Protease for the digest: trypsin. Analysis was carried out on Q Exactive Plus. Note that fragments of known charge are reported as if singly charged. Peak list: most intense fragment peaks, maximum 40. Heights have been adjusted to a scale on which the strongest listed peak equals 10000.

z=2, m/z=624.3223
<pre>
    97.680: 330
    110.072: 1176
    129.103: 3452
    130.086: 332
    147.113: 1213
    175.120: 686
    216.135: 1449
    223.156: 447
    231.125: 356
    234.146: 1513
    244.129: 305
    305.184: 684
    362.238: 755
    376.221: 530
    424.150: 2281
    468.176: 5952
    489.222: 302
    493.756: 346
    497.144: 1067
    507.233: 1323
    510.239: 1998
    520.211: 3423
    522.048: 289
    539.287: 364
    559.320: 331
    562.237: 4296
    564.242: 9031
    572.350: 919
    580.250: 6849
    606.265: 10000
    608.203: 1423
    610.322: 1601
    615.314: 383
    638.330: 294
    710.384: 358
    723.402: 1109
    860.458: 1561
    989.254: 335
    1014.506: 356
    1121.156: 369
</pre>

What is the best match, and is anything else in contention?
#1 GSDKHIAYAASK 0.99

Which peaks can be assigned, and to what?
- y1, 147.113
- y2, 234.146
- y3, 305.184
- y4, 376.221
- y5, 539.287
- y6, 610.322
- y7, 723.402
- y8, 860.458
- b6, 638.330
- b10, 1014.506
- y1-H2O, 129.103
- y1-NH3, 130.086
- y2-H2O, 216.135
- b5-H2O, 507.233
- prec-H2O(2+), 615.314
- imm. H, 110.072

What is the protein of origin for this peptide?
Dihydromonapterin reductase (DP202_24275, A0A330G5N9), residues 145 to 156 (shared; other genes: 6).

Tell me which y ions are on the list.
y1, y2, y3, y4, y5, y6, y7 and y8.

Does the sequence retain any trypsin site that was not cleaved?
After K4; 1 in total.